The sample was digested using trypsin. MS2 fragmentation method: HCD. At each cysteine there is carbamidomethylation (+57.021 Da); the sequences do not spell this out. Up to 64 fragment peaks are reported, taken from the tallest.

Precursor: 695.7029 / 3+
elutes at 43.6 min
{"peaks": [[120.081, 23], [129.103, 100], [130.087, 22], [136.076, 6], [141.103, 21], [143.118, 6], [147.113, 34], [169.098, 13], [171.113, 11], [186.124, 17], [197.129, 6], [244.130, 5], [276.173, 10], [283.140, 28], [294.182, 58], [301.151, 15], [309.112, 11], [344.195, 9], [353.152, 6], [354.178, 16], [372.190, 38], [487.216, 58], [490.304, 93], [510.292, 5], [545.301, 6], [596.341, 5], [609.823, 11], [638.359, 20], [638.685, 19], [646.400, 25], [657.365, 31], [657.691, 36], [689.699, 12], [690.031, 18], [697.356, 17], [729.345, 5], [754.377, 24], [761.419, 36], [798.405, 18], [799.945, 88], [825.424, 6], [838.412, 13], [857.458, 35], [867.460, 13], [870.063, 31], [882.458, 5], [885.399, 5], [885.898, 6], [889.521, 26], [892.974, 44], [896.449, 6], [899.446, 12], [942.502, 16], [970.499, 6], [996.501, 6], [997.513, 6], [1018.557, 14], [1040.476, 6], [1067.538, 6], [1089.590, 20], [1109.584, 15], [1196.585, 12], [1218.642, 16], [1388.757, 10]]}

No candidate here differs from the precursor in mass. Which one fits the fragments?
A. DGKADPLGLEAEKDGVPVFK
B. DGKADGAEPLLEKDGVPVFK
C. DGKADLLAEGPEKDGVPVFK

Option: A; peptide: DGKADPLGLEAEKDGVPVFK. How many b and y ions does each candidate match? 27 for A, 18 for B and 19 for C.

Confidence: 0.99
Annotated peaks: F immonium at 120.081; y1-H2O at 129.103; y1-NH3 at 130.087; internal LG-CO at 143.118; y1 at 147.113; internal LG at 171.113; internal GK at 186.124; y3²⁺ at 197.129; internal KD at 244.130; y2-H2O at 276.173; b3-H2O at 283.140; y2 at 294.182; b3 at 301.151; a4 at 344.195; b4-H2O at 354.178; b4 at 372.190; b5 at 487.216; y4 at 490.304; internal PLGLE at 510.292; y10²⁺ at 545.301; y11²⁺ at 609.823; y6 at 646.400; y12-H2O²⁺ at 657.365; prec-H2O³⁺ at 689.699; prec-NH3³⁺ at 690.031; b7 at 697.356; b8 at 754.377; y7 at 761.419; b16²⁺ at 798.405; y15²⁺ at 799.945; b17-NH3²⁺ at 838.412; y16²⁺ at 857.458; b9 at 867.460; y8 at 889.521; y17²⁺ at 892.974; b18²⁺ at 896.449; b10 at 996.501; b10+i at 997.513; y9 at 1018.557; b11 at 1067.538; y10 at 1089.590; b12 at 1196.585; y11 at 1218.642; y13 at 1388.757